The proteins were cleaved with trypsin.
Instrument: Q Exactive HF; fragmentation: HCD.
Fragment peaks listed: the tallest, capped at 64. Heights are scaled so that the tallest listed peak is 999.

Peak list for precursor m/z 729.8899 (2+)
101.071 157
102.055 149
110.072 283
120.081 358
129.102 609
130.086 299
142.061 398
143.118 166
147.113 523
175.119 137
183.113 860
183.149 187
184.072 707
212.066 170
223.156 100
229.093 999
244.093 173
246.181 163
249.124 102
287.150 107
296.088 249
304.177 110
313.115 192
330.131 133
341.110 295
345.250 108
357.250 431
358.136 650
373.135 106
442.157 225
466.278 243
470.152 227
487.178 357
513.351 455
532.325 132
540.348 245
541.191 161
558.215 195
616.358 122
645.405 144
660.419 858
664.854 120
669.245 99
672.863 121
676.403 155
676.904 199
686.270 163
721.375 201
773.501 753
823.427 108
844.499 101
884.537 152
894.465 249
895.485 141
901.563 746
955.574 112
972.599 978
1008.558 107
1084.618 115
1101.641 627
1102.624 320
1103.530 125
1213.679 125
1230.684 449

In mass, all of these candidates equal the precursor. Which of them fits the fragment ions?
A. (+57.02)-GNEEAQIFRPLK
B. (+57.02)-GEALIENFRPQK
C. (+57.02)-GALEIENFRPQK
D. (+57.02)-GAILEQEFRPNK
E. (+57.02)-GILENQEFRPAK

A, (+57.02)-GNEEAQIFRPLK. b and y ions matched in the spectrum: 15 for A, 3 for B, 2 for C, 2 for D and 2 for E.

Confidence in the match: 85%
Annotated peaks:
* 147.113 = y1
* 357.250 = y3
* 513.351 = y4
* 660.419 = y5
* 773.501 = y6
* 901.563 = y7
* 972.599 = y8
* 1101.641 = y9
* 1230.684 = y10
* 672.863 = y11 2+
* 229.093 = b2
* 358.136 = b3
* 487.178 = b4
* 558.215 = b5
* 686.270 = b6
* 129.102 = y1-H2O
* 130.086 = y1-NH3
* 884.537 = y7-NH3
* 955.574 = y8-NH3
* 1084.618 = y9-NH3
* 212.066 = b2-NH3
* 341.110 = b3-NH3
* 470.152 = b4-NH3
* 541.191 = b5-NH3
* 669.245 = b6-NH3
* 721.375 = precursor-NH3 2+
* 244.093 = int NE
* 304.177 = int FR
* 330.131 = int EEA
* 373.135 = int NEE
* 101.071 = imm Q
* 102.055 = imm E
* 120.081 = imm F